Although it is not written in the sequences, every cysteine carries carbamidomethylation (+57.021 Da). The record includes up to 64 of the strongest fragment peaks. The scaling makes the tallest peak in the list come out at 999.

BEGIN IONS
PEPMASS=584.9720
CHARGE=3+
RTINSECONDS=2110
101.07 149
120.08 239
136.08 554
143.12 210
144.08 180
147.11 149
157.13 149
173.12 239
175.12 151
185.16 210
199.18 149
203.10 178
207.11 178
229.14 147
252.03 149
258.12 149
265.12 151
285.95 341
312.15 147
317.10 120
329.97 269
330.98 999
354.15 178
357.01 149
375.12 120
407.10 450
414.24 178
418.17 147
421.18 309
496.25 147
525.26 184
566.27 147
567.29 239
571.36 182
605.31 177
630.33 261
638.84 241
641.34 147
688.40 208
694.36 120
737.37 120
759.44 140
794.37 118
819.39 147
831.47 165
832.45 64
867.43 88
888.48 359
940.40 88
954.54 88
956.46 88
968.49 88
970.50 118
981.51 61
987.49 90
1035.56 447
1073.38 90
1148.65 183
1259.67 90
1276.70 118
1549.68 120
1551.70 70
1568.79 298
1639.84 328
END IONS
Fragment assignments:
136.08,Y immonium
1035.56,y8+
888.48,y7+
1639.84,y13+
1568.79,y12+
630.33,y10-NH3++
120.08,F immonium
1148.65,y9+
175.12,y1+
157.13,a2+
759.44,y6+
694.36,y11-H2O++
1276.70,y10+
1259.67,y10-NH3+
Leading candidate: IAYEQLFEEDLVKR
Match confidence: fairly high
Next best: -
PTMs: none
Molecular formula: C80H125N19O25
Calculated mass: 1751.9094 Da
Precursor error: -8.7 ppm
Intensity explained: 28%
Backbone bonds with an ion: 8 of 13
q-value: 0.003
Protein match: Annexin (E5676_scaffold475G002990, A0A5A7SVT2)
Residues: 61-74
Taxon: Cucumis melo
Order not shown by the fragments: Y3-E4, E9-K13

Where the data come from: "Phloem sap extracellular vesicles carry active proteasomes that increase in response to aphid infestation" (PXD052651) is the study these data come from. Taxonomy: Cucumis melo var. momordica. Proteins were digested with trypsin. Instrument used: TripleTOF 5600.